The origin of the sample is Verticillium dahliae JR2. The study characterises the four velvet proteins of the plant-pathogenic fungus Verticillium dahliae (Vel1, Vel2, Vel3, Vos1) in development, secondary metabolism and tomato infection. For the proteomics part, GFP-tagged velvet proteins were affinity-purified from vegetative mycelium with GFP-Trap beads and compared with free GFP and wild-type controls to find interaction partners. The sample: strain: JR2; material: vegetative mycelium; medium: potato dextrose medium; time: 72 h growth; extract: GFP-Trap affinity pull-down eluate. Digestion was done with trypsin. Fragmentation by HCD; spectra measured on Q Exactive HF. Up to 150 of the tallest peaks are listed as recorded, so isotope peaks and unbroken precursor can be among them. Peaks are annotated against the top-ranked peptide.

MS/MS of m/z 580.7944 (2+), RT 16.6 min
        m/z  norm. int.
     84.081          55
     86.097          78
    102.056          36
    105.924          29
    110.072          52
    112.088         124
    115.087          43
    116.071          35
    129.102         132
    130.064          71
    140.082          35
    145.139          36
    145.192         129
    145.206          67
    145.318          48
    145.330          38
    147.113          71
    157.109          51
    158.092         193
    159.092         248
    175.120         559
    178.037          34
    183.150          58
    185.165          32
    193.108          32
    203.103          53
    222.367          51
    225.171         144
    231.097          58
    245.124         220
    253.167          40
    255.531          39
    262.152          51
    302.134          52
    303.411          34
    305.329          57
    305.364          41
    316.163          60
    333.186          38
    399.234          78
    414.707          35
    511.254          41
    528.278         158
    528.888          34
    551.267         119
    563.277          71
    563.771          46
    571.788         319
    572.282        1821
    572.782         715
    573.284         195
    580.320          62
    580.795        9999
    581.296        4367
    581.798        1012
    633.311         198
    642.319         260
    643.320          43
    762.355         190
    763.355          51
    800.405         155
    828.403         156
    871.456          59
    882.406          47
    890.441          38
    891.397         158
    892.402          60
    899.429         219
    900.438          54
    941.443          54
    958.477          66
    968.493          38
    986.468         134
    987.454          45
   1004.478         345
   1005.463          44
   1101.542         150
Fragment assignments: 175.12 is y1 +R | 262.15 is y2 +S | 333.19 is y3 +A | 633.31 is y5 +NW | 762.36 is y6 +E | 891.40 is y7 +E | 1004.48 is y8 +L | 399.23 is b3 +RLE | 528.28 is b4 +E | 642.32 is b5 +N | 828.40 is b6 +W | 414.71 is b6++ | 899.43 is b7 +A | 986.47 is b8 +S | 157.11 is y1-H2O | 158.09 is y1-NH3 | 245.12 is y2-NH3 | 316.16 is y3-NH3 | 987.45 is y8-NH3 | 253.17 is b2-NH3 | 511.25 is b4-NH3 | 882.41 is b7-NH3 | 800.41 is a6 | 958.48 is a8 | 571.79 is prec-H2O++ | 572.28 is prec-NH3++ | 580.80 is prec++ | 86.10 is L/I immonium | 102.06 is E immonium | 112.09 is R-NH3 immonium | 159.09 is W immonium | 572.78 is prec-NH3++ iso1 | 573.28 is prec-NH3++ iso2 | 581.30 is prec++ iso1 | 581.80 is prec++ iso2 | 643.32 is b5 iso1 | 763.36 is y6 iso1 | 892.40 is y7 iso1 | 900.44 is b7 iso1
Assignment: RLEENWASR
Estimated probability: 99%
Modifications: none | Chemical formula: C49H77N17O16 | Precursor error: +0.7 ppm | Intensity explained: 91%